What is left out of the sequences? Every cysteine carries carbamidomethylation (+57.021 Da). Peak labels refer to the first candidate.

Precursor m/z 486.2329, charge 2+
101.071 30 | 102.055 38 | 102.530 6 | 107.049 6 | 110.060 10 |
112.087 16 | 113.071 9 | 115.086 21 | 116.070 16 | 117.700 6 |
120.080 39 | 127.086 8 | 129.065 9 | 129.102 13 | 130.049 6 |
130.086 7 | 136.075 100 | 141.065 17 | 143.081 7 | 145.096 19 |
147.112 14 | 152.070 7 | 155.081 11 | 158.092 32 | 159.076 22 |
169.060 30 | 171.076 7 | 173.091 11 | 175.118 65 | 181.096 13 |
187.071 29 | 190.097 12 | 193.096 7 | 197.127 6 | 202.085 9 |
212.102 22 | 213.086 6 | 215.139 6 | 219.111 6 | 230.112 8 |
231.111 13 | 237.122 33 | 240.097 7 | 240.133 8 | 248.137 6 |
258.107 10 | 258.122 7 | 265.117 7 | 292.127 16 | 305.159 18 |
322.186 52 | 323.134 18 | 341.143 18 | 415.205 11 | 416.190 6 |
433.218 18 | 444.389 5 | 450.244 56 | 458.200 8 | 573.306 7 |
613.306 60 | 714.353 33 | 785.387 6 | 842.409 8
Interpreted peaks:
mz,ion
175.118,y1
322.186,y2
450.244,y3
613.306,y4
714.353,y5
785.387,y6
842.409,y7
187.071,b2
258.107,b3
158.092,y1-NH3
305.159,y2-NH3
433.218,y3-NH3
169.060,b2-H2O
240.097,b3-H2O
341.143,b4-H2O
102.055,a1
159.076,a2
230.112,a3
129.065,int GA
145.096,int AT-CO
155.081,int AT-H2O
173.091,int AT
237.122,int TY-CO
265.117,int TY
292.127,int YQ
101.071,Q immonium
112.087,R-NH3 immonium
120.080,F immonium
136.075,Y immonium
Interpretation: EGATYQFR [0.99]
Modifications: none; Formula: C43H62N12O14; Precursor error: +0.4 ppm; Explained intensity: 70%; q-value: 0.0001; Protein match: non-specific serine/threonine protein kinase (bma-unc-22, A0A0K0JSP5); Location: 3131-3138; Species: Brugia malayi; Precursor neutral mass: 970.451 Da; Residues whose order the peaks leave open: none

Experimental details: Origin (species): Brugia malayi. Protein cleavage by trypsin. The spectra were recorded on Q Exactive.